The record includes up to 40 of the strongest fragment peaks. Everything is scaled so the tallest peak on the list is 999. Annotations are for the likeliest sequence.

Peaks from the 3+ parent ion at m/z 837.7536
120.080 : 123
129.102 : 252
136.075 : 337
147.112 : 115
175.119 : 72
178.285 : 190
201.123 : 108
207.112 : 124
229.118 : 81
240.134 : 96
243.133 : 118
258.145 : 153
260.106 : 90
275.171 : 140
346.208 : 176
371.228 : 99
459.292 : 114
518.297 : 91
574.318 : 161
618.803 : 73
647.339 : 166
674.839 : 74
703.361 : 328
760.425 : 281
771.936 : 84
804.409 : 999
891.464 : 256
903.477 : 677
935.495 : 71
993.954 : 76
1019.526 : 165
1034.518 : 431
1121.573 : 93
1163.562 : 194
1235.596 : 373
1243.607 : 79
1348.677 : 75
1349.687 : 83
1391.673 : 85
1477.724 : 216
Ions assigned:
- 147.112: y1 +K
- 275.171: y2 +Q
- 346.208: y3 +A
- 459.292: y4 +L
- 574.318: y5 +D
- 703.361: y6 +E
- 804.409: y7 +T
- 903.477: y8 +V
- 1034.518: y9 +M
- 1163.562: y10 +E
- 1391.673: y12 +DL
- 258.145: b2 +KE
- 371.228: b3 +I
- 518.297: b4 +F
- 647.339: b5 +E
- 760.425: b6 +L
- 891.464: b7 +M
- 1019.526: b8 +Q
- 1235.596: b10 +TD
- 1348.677: b11 +L
- 674.839: b11²⁺
- 1477.724: b12 +E
- 129.102: y1-H2O
- 240.134: b2-H2O
- 201.123: internal VT
- 229.118: internal DL
- 243.133: internal EI
- 260.106: internal MQ
- 120.080: imm. F
- 1349.687: b11 isotope
Leading candidate: KEIFELMQTDLEMVTEDLAQK, probability 99%
Formula: C109H179N25O38S2
Precursor mass error: +4.2 ppm
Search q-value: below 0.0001
Source protein: Ankyrin repeat and IBR domain-containing protein 1 (ANKIB1, Q9P2G1)
Protein's organism: Homo sapiens
Order taken from the database: K1-E2

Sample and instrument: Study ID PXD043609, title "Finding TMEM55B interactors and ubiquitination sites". Sample origin: Homo sapiens. Sample details: strain: U2OS; material: cells; genotype: overexpression of TMEM55B-GFP; extract: GFP immunoprecipitation, gel bands. Proteins were subjected to digestion with trypsin. Note that the data were acquired on Orbitrap Fusion Lumos with HCD fragmentation.